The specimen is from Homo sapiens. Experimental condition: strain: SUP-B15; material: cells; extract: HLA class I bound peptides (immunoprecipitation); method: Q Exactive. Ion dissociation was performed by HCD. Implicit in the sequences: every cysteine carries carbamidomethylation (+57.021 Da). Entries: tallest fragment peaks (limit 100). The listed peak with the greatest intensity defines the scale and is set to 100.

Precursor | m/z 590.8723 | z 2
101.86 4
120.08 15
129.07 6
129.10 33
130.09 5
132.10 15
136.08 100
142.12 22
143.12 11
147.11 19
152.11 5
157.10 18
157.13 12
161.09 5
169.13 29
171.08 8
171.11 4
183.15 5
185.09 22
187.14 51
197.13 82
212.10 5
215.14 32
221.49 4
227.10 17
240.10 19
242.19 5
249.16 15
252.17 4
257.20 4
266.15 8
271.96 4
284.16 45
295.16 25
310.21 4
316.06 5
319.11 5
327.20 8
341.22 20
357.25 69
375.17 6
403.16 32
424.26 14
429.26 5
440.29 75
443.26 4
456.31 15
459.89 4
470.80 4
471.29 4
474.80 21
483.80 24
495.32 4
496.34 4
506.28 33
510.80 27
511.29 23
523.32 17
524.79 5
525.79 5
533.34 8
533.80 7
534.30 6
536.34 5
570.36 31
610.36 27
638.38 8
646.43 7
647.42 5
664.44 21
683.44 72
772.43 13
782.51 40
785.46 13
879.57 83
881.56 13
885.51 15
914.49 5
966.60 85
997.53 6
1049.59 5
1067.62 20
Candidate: ITSPVINVPLK (0.99)
Modified residues: none | Chemical formula: C55H97N13O15 | Matched intensity: 55% | Protein's organism: Homo sapiens | Neutral mass: 1179.730 Da | Residues whose order the peaks leave open: I1-T2, P9-L10
Annotation: 129.10 y1-H2O, 130.09 y1-NH3, 147.11 y1, 157.10 SP-CO internal, 185.09 SP internal, 187.14 a2, 197.13 b2-H2O, 215.14 b2, 242.19 y2-H2O, 284.16 b3-H2O, 310.21 PVI internal, 327.20 VIN internal, 357.25 y3, 424.26 PVIN internal, 440.29 y8²⁺, 456.31 y4, 474.80 y9-H2O²⁺, 483.80 y9²⁺, 523.32 PVINV internal, 570.36 y5, 683.44 y6, 782.51 y7, 879.57 y8, 966.60 y9